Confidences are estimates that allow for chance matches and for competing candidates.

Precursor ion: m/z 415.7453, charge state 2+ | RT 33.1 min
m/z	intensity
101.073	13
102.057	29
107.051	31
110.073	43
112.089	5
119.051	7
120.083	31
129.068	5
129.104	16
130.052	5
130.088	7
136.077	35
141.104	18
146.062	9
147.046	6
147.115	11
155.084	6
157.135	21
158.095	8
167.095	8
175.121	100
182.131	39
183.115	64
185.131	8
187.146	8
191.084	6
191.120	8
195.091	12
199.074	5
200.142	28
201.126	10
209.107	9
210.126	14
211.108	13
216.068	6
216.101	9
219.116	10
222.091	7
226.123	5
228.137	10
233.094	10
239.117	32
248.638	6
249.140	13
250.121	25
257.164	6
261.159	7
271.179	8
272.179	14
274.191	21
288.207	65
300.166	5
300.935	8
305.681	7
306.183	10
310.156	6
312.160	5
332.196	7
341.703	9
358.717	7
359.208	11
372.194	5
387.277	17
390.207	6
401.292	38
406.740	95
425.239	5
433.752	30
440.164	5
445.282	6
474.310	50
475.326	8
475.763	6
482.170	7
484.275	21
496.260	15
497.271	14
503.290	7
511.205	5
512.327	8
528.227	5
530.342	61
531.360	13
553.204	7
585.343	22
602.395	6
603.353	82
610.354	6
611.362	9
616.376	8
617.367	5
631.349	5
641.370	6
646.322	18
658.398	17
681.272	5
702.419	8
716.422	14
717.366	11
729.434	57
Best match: QVESLVR [very strong, 99%]
PTMs: none | Molecular formula: C35H63N11O12 | Theoretical neutral mass: 829.4658 Da | Precursor error: +12.4 ppm | Precursor neutral mass: 829.476 Da | Order not shown by the fragments: none
Explained peaks:
| m/z | ion |
|---|---|
| 101.073 | a1 |
| 102.057 | E immonium |
| 112.089 | R-NH3 immonium |
| 158.095 | y1-NH3 |
| 175.121 | y1 |
| 200.142 | a2 |
| 210.126 | b2-H2O |
| 211.108 | b2-NH3 |
| 228.137 | b2 |
| 257.164 | y2-NH3 |
| 274.191 | y2 |
| 387.277 | y3 |
| 406.740 | p-H2O++ |
| 474.310 | y4 |
| 585.343 | y5-H2O |
| 603.353 | y5 |
| 702.419 | y6 |

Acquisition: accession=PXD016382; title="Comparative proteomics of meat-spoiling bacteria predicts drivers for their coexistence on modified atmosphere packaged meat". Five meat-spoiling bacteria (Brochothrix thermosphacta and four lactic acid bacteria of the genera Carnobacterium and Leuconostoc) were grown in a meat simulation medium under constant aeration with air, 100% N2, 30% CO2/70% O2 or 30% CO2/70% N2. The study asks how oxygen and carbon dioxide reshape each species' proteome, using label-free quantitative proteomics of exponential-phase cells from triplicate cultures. Conditions of this sample: material: bacterial cells; medium: meat simulation medium; time: exponential growth phase. Digestion of the proteins employed trypsin. Instrument = Q Exactive HF-X; fragmentation = HCD.